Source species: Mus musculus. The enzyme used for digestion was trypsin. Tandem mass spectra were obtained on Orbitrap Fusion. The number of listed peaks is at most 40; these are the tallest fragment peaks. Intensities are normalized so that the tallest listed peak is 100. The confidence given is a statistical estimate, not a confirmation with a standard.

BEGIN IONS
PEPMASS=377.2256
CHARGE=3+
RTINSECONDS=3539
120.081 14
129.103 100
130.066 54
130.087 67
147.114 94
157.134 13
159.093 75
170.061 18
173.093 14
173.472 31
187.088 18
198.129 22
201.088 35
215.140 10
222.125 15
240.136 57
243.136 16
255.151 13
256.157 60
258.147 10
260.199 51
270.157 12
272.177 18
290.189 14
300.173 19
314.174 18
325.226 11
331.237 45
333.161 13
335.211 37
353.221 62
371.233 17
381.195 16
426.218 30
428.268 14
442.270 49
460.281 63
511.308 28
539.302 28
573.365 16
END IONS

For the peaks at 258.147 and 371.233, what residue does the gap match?
Spacing 113.086 -> leucine or isoleucine (L/I), residue mass 113.084.

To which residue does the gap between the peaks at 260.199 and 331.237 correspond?
The gap amounts to 71.038; the matching residue is alanine (A) at residue mass 71.037.

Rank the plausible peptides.
EKIWLEALK
Match confidence: 0.99
Other candidates: none found

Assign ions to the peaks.
147.114  y1 +K
260.199  y2 +L
331.237  y3 +A
460.281  y4 +E
573.365  y5 +L
258.147  b2 +EK
371.233  b3 +I
129.103  y1-H2O
130.087  y1-NH3
442.270  y4-H2O
240.136  b2-H2O
353.221  b3-H2O
539.302  b4-H2O
270.157  b4-H2O++
173.093  EA-CO internal
201.088  EA internal
215.140  LE-CO internal
243.136  LE internal
272.177  IW-CO internal
300.173  IW internal
314.174  LEA internal
428.268  KIW internal
159.093  W immonium

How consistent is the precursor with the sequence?
Compared with the calculated m/z (377.2254), the error amounts to +0.6 ppm.

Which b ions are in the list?
b2 and b3.